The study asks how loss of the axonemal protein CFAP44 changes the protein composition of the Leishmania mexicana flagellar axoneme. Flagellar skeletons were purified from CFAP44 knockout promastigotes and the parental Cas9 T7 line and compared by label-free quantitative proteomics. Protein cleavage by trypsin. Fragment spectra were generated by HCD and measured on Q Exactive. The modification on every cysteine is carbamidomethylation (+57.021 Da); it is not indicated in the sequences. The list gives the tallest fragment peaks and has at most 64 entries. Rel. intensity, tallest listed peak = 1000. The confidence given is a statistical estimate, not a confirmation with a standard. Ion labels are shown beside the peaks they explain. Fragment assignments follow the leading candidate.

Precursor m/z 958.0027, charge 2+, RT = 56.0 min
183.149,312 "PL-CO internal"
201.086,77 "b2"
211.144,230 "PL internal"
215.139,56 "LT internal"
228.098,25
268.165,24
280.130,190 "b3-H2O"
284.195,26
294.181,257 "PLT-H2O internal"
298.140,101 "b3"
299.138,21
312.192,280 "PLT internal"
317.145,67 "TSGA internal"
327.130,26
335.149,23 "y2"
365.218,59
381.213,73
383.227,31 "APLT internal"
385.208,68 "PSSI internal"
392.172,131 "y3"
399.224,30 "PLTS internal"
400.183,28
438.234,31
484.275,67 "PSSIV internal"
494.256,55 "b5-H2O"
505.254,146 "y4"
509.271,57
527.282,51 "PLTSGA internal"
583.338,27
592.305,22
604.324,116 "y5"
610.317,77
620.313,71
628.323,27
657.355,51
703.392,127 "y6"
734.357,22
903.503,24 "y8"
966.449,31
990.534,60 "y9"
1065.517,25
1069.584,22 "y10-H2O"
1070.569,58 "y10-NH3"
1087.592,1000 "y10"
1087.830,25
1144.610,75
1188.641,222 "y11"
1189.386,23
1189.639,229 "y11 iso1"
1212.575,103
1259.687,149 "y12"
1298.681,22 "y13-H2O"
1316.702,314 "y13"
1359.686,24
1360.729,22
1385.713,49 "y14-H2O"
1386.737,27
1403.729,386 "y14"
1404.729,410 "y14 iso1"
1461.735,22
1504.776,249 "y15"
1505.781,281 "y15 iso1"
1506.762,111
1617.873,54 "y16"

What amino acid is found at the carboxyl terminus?
Arginine (R).

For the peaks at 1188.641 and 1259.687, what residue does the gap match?
Observed difference: 71.046. Matching residue: alanine (A). Residue mass: 71.037.

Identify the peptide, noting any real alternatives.
#1 EAPLTSGATPSSIVVLGCR: very high

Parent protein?
Flagellar attachment zone protein 1 conserved domain-containing protein (LMXM_26_1960, E9AYH6), residues 13 to 31.

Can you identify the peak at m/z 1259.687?
The peak at m/z 1259.687 is the ion y12, which here means the last 12 residues (ATPSSIVVLGCR), charge 1+.

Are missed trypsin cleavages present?
It has none.

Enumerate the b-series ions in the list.
b2 and b3.